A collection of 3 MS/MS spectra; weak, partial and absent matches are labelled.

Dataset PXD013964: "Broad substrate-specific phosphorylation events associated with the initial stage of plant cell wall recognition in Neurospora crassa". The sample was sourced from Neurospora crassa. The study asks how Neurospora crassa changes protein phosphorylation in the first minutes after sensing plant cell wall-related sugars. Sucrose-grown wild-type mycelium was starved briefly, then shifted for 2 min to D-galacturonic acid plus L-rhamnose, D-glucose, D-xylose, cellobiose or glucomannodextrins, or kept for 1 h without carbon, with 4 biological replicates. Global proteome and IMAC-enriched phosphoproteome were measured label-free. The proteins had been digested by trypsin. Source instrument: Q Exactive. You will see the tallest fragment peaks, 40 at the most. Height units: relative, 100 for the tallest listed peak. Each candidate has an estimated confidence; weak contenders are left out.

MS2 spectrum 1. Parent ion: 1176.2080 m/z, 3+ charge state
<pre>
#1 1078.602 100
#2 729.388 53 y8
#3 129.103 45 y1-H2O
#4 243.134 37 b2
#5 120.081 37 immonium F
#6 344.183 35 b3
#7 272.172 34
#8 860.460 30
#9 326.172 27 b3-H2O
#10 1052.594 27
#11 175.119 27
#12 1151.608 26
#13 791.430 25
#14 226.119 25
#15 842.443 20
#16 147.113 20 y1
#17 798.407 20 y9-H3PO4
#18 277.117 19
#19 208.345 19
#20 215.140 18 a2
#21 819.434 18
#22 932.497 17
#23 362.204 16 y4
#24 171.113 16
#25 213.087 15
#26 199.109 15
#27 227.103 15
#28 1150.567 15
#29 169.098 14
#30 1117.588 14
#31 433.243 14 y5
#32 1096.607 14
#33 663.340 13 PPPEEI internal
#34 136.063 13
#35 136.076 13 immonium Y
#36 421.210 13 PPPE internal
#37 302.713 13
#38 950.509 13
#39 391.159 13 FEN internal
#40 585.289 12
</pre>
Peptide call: LETMFENYPPPEEIKS(+79.97)PVATFKS(+79.97)PQAAAGSK selected as M+2
Chance of being right: 0.45
Other candidates: LETMFENYPPPEEIKSPVAT(+79.97)FKS(+79.97)PQAAAGSK selected as M+2 (0.05)
Same sequence; the site is what is uncertain.

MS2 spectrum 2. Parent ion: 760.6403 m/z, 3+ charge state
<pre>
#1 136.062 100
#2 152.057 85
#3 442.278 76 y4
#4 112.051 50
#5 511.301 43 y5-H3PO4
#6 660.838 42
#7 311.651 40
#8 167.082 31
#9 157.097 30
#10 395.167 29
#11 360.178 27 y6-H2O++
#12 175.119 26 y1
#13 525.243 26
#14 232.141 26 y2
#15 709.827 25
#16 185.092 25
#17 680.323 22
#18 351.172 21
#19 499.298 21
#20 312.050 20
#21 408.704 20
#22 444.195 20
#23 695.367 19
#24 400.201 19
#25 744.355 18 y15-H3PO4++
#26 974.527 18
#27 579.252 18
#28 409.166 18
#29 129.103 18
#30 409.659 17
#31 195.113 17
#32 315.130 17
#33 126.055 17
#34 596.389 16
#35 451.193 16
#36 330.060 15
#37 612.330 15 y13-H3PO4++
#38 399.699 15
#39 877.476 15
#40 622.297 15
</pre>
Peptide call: AGPSS(+79.97)SGAPS(+79.97)PTNGGSAKS(+79.97)PLGR
Chance of being right: 0.30
Other candidates: AGPSSS(+79.97)GAPS(+79.97)PTNGGSAKS(+79.97)PLGR (0.25); AGPS(+79.97)SSGAPS(+79.97)PTNGGSAKS(+79.97)PLGR (0.25)
Same sequence; the site is what is uncertain.

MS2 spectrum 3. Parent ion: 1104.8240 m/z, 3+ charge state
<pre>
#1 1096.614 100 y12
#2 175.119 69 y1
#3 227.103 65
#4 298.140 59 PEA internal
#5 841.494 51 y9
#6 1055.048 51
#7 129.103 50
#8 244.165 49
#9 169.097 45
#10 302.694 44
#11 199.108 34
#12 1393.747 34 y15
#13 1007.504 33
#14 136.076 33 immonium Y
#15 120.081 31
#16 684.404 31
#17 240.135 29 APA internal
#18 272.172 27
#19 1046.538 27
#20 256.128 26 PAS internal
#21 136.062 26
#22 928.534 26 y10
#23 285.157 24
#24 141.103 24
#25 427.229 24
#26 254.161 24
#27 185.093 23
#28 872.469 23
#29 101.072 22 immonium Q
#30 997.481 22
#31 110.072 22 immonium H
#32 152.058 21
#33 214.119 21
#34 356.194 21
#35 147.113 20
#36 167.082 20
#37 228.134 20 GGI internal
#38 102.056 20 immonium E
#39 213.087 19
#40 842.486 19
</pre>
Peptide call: GLELHAT(+79.97)GGSAS(+79.97)QEQYEPEAPASPAGGISALR selected as M+1
Chance of being right: 0.15
Other candidates: GLELHAT(+79.97)GGS(+79.97)ASQEQYEPEAPASPAGGISALR selected as M+1 (0.15); GLELHATGGS(+79.97)AS(+79.97)QEQYEPEAPASPAGGISALR selected as M+1 (0.10)
Same sequence; the site is what is uncertain.